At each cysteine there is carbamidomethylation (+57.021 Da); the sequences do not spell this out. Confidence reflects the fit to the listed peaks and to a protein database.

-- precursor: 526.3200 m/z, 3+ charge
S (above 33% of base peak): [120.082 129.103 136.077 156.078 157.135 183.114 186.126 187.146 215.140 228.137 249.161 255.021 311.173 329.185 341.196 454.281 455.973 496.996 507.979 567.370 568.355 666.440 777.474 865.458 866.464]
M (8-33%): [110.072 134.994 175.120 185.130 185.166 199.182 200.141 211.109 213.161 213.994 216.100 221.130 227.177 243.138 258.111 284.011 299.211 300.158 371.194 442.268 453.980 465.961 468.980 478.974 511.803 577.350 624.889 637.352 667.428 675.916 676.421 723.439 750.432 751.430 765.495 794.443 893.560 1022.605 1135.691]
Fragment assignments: y1 +H 156.078; y3 +GK 341.196; y4 +L 454.281; y5 +I 567.370; y6 +V 666.440; y7 +V 765.495; y8 +Q 893.560; y9 +E 1022.605; y9²⁺ 511.803; y10 +L 1135.691; y10²⁺ 568.355; y11²⁺ +I 624.889; b2 +IN 228.137; b3 +T 329.185; b4 +I 442.268; y13-H2O²⁺ 723.439; b2-NH3 211.109; b3-H2O 311.173; b7-H2O 794.443; a2 200.141; int LGK 299.211; int LEQ 371.194; immonium H 110.072
Best candidate: INTILEQVVILGKH
Match confidence: highly likely
Alternative assignments: none close
Mods: none | Molecular formula: C72H125N19O20 | Theoretical neutral mass: 1575.9348 Da | Mass error: +2.1 ppm | Matched intensity: 39% | Bonds covered: 11 of 13 | Organism: Homo sapiens | Measured neutral mass: 1575.938 Da

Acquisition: Biological source: Homo sapiens. Fragmentation was done with HCD.